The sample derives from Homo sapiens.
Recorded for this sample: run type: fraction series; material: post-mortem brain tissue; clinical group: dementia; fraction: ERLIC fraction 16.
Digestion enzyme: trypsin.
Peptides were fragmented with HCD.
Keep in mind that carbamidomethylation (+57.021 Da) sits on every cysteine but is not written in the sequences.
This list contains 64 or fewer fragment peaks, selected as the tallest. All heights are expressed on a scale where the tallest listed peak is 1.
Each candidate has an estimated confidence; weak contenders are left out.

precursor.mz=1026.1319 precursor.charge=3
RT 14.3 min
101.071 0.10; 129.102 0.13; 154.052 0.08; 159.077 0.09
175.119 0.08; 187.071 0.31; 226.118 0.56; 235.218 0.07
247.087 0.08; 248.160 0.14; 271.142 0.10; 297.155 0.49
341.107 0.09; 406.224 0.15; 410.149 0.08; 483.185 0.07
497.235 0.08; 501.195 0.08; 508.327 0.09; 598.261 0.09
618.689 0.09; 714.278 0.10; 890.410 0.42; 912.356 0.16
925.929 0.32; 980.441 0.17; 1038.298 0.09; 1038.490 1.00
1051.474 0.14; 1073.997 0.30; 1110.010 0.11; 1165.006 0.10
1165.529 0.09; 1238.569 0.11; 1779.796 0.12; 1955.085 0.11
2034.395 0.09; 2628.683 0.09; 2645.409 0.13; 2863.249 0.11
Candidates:
1) GEGDAATEQAAPQAPASSEEKAGSAETESATK (confidence 90%)
PTMs: none; Formula: C123H198N36O56; Theoretical neutral mass: 3075.3752 Da; Explained intensity: 71%; Protein: Neuromodulin (GAP43, P17677); Protein positions: 114-145; Organism: Homo sapiens; Observed mass: 3075.374 Da; Stretches of unproven order: G1-E2, G3-A6, T7-A10, P12-Q13, P15-K21, G23-E28, S29-A30, T31-K32
Matched peaks: y2 (248.160), y4 (406.224), y10 (980.441), y11 (1051.474), y18 (1779.796), y18^2 (890.410), y19^2 (925.929), y21^2 (1038.490), y22^2 (1073.997), b2 (187.071), b6 (501.195), y1-18 (129.102), b4-18 (341.107), b6-18 (483.185), b10-18 (912.356), a2 (159.077), internal-PQ (226.118), internal-APQ (297.155), immonium Q (101.071)